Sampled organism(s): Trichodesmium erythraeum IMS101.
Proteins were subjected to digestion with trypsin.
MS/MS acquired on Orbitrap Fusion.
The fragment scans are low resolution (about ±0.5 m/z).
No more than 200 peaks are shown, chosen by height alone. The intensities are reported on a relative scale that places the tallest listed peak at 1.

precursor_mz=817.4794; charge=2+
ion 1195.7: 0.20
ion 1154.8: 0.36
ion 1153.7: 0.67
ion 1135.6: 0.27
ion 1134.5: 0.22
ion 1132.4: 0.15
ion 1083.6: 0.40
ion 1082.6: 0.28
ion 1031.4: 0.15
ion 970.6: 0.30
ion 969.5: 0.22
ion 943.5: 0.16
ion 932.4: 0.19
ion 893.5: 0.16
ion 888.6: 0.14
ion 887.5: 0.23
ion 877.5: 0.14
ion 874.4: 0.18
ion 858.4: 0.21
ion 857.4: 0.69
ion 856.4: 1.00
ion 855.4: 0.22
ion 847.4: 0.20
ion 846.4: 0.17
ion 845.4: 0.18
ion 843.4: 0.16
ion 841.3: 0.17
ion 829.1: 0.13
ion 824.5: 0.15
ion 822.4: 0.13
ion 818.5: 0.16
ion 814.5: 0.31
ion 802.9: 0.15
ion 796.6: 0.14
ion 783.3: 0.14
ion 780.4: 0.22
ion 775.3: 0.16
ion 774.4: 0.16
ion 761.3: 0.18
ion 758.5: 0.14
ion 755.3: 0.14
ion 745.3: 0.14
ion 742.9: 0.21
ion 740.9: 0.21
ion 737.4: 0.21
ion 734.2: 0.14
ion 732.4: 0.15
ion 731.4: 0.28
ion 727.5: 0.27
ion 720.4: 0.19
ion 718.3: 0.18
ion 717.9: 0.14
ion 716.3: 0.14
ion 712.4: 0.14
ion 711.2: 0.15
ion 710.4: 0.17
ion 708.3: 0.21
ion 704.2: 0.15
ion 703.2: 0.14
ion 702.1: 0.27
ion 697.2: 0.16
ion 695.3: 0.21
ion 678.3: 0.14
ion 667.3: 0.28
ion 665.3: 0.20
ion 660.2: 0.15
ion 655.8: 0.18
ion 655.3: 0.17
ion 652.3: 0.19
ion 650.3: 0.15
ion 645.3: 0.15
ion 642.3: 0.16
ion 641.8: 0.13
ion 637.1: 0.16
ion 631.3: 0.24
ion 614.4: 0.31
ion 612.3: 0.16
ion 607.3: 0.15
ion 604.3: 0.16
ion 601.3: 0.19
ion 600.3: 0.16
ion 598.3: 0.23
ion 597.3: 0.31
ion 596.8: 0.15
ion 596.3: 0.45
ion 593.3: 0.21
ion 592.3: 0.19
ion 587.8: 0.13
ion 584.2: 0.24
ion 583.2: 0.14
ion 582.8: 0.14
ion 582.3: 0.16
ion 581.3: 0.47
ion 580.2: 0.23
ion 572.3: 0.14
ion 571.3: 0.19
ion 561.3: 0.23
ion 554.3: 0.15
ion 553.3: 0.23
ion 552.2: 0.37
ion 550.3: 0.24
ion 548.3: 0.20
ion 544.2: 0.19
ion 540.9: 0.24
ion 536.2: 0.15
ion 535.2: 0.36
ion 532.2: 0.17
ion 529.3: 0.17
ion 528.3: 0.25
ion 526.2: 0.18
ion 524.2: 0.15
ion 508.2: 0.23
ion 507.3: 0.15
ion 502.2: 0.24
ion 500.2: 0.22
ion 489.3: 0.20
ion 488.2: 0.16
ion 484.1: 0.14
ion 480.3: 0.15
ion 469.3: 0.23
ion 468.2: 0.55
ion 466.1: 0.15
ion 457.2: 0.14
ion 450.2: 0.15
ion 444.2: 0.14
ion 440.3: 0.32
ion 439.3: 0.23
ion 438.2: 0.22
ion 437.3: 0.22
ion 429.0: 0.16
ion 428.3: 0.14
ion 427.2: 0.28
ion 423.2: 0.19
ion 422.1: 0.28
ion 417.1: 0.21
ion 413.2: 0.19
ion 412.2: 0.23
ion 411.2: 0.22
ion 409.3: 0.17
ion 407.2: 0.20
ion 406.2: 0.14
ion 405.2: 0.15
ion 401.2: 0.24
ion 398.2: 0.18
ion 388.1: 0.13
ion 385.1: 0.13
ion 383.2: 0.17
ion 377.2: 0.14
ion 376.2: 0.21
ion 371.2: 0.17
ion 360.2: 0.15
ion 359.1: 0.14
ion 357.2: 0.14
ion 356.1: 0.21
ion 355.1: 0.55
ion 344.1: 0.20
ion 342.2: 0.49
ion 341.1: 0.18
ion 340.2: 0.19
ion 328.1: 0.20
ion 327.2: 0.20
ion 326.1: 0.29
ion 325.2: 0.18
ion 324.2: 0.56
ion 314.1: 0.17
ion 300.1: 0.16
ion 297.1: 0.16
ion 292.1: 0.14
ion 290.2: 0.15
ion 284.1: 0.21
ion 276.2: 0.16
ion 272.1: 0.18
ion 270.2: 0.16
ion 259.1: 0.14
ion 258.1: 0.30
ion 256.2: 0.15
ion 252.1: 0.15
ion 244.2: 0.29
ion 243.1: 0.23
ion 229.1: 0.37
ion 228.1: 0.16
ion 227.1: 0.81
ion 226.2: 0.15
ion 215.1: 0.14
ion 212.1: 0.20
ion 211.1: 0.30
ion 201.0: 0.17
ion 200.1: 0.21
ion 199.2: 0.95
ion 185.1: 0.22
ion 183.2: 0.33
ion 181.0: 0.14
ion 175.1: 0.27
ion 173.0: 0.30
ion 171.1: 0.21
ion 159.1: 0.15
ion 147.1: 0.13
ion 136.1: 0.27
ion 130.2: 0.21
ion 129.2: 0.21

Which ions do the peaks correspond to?
147.1 = y1; 276.2 = y2; 502.2 = y4; 631.3 = y5; 856.4 = y7; 969.5 = y8; 1082.6 = y9; 1195.7 = y10; 229.1 = b2; 326.1 = b3; 439.3 = b4; 552.2 = b5; 665.3 = b6; 211.1 = b2-H2O; 422.1 = b4-NH3; 535.2 = b5-NH3; 536.2 = b5-NH3 13C; 857.4 = y7 13C

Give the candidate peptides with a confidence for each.
NNPLLLLPQEIIEK
Estimated confidence: 99%

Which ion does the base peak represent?
m/z 856.4 represents y7, namely the last 7 residues (PQEIIEK), charge 1+.